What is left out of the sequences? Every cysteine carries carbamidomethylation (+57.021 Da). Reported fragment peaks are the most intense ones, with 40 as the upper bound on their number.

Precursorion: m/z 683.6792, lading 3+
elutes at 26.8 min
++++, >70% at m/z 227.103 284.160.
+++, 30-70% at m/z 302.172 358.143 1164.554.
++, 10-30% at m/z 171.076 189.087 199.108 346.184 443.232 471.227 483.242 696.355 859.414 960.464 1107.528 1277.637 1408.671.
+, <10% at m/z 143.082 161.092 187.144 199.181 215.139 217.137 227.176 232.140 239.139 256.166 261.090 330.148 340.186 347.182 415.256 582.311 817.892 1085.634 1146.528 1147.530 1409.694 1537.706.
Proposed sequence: STILPEMIGFTYNVHNGR, secure, 99%
Chemical formula: C91H141N25O27S
Theoretical neutral mass: 2048.0149 Da
Cleavages seen: 14 of 17
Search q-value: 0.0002
Protein match: Small ribosomal subunit protein uS19 (rpsS, P56026)
Protein positions: 38-55
Taxon: Helicobacter pylori
Precursor neutral mass: 2048.016 Da
Residues whose order the peaks leave open: S1-T2, P5-E6, G17-R18
Peak identities:
161.09	a2+
171.08	b2-H2O+
187.14	internal TI-CO
189.09	b2+
199.11	internal PE-CO
199.18	internal IL-CO
215.14	internal TI
227.10	internal PE
227.18	internal IL
232.14	y2+
261.09	internal EM
284.16	b3-H2O+
302.17	b3+
340.19	internal LPE
346.18	y3+
347.18	y3+ 13C
358.14	internal PEM
415.26	b4+
471.23	internal LPEM
483.24	y4+
582.31	y5+
696.36	y6+
817.89	y14++
859.41	y7+
960.46	y8+
1107.53	y9+
1147.53	y10-NH3+
1164.55	y10+
1277.64	y11+
1408.67	y12+
1409.69	y12+ 13C

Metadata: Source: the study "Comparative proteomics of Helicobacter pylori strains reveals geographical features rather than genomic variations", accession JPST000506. Sample details: organism: Helicobacter pylori. Protein digestion was performed with trypsin.